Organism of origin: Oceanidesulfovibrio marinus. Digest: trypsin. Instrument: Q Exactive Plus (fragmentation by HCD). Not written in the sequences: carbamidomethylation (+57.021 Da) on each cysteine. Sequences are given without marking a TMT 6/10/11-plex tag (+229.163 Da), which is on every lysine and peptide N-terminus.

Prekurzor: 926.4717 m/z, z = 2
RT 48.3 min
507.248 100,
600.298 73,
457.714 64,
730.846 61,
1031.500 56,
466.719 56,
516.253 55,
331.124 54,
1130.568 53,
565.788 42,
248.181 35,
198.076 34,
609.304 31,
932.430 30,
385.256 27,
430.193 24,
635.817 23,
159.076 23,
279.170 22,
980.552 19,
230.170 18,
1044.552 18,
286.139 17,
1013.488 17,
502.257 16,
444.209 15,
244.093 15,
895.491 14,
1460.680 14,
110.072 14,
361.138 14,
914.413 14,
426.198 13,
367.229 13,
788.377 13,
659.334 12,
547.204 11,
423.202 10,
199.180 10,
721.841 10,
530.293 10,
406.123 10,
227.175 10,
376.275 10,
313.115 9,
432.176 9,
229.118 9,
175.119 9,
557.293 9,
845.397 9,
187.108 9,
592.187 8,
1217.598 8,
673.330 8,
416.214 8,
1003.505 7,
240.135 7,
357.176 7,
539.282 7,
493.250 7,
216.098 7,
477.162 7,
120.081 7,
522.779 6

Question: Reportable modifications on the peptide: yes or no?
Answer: No, none.

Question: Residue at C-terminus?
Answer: F, phenylalanine.

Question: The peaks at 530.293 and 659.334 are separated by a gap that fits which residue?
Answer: The spacing of 129.041 matches glutamate (E), whose residue mass is 129.043.

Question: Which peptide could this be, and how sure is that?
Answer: HYEEGSVVSAGDLLF [almost certain, 99%]

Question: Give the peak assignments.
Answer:
* 507.248 = b7-H2O 2+
* 600.298 = b9-H2O 2+
* 730.846 = b12 2+
* 1031.500 = b7
* 516.253 = b7 2+
* 331.124 = int SAGD
* 1130.568 = b8
* 565.788 = b8 2+
* 609.304 = b9 2+
* 932.430 = b6
* 635.817 = b10-H2O 2+
* 159.076 = int SA
* 279.170 = y2
* 230.170 = intact tag
* 286.139 = int GDL
* 1013.488 = b7-H2O
* 244.093 = int AGD
* 1460.680 = b12
* 110.072 = imm(H)
* 914.413 = b6-H2O
* 367.229 = b1
* 788.377 = b4
* 659.334 = b3
* 199.180 = int LL-CO
* 721.841 = b12-H2O 2+
* 530.293 = b2
* 227.175 = int LL
* 229.118 = int DL
* 845.397 = b5
* 187.108 = int SV
* 1217.598 = b9
* 673.330 = b11 2+
* 1003.505 = a7
* 357.176 = int AGDL
* 216.098 = int SAG
* 120.081 = imm(F)

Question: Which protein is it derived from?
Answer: Efflux RND transporter periplasmic adaptor subunit (DQK91_15645, A0A6P1ZHR5), residues 94 to 108.